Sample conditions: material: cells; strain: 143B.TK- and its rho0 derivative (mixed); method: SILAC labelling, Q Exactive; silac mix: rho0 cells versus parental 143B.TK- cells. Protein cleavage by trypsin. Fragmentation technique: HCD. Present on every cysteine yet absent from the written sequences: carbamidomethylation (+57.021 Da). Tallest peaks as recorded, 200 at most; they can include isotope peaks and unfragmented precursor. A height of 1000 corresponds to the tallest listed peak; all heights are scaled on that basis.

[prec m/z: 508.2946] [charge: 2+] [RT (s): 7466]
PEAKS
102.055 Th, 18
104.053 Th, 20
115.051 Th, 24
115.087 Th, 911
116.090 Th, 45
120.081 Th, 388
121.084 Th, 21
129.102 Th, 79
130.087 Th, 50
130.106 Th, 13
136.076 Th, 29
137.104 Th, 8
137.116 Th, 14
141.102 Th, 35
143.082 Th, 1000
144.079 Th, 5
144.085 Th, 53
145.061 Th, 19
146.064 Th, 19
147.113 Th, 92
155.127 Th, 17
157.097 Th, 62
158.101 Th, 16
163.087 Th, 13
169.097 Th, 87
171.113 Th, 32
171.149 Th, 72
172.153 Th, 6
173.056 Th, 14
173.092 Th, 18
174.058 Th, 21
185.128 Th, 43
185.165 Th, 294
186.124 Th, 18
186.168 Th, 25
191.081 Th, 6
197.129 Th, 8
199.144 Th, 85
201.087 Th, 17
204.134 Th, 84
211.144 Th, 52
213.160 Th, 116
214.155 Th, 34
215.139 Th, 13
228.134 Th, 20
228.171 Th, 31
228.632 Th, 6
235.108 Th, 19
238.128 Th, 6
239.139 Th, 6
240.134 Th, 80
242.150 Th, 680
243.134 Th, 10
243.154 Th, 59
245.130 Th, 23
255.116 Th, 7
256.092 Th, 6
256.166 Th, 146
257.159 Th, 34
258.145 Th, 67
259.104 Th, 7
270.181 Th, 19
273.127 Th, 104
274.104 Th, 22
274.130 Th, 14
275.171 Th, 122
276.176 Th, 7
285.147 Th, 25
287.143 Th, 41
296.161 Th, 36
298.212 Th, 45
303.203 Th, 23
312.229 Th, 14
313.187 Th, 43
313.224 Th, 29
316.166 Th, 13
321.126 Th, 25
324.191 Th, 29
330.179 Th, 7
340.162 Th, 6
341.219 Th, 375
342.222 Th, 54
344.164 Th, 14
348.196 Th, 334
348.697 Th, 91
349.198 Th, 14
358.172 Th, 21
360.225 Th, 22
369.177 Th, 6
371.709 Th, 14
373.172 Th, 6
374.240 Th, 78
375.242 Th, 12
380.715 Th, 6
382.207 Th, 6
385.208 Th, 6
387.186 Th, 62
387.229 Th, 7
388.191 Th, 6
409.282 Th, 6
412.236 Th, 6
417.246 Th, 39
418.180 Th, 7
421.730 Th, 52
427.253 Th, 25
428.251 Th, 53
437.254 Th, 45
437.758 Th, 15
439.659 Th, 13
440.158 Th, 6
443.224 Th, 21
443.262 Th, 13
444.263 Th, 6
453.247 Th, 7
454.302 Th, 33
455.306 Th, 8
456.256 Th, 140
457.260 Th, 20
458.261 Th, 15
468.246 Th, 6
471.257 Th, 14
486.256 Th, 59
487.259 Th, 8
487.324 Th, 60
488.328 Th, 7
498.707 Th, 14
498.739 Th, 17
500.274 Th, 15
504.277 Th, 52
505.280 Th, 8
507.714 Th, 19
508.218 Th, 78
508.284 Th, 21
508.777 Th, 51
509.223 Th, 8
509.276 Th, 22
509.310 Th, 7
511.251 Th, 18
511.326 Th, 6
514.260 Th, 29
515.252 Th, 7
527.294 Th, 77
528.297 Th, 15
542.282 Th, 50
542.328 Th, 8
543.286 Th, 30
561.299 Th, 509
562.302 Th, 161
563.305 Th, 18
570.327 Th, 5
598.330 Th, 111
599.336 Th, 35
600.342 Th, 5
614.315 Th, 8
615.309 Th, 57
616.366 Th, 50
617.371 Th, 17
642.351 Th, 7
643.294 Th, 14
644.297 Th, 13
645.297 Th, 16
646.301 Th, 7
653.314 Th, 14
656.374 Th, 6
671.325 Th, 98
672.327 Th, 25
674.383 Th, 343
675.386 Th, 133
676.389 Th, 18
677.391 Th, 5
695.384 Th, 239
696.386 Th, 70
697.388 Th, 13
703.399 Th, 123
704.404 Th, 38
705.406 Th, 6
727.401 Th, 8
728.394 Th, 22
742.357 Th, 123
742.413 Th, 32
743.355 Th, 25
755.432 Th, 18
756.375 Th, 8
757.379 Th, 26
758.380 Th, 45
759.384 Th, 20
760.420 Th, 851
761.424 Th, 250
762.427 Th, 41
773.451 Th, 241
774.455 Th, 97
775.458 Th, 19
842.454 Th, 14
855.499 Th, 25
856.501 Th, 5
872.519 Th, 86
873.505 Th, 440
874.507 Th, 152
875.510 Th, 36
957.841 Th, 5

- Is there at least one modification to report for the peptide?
  Yes, as follows: carbamylation on the N-terminus.

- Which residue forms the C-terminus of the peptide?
  K = lysine.

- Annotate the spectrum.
  147.113 y1, 275.171 y2, 374.240 y3, 487.324 y4, 616.366 y5, 703.399 y6, 760.420 y7, 380.715 y7++, 873.505 y8, 437.254 y8++, 143.082 b1, 256.166 b2, 313.187 b3, 642.351 b6, 129.102 y1-H2O, 130.087 y1-NH3, 257.159 y2-H2O, 258.145 y2-NH3, 742.413 y7-H2O, 371.709 y7-H2O++, 855.499 y8-H2O, 428.251 y8-H2O++, 382.207 b4-H2O, 511.251 b5-H2O, 115.087 a1, 228.171 a2, 256.092 int. GSE-H2O, 274.104 int. GSE, 341.219 int. LVQ, 387.186 int. IGSE, 102.055 imm(E), 116.090 a1 M+1, 130.106 y1-H2O M+1, 144.085 b1 M+1, 276.176 y2 M+1, 342.222 int. LVQ M+1, 375.242 y3 M+1, 388.191 int. IGSE M+1, 437.758 y8++ M+1, 488.328 y4 M+1, 617.371 y5 M+1, 704.404 y6 M+1, 705.406 y6 M+2, 761.424 y7 M+1, 762.427 y7 M+2, 856.501 y8-H2O M+1, 874.507 y8 M+1, 875.510 y8 M+2

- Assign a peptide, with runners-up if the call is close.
  1) (+43.01)-VIGSELVQK (99%)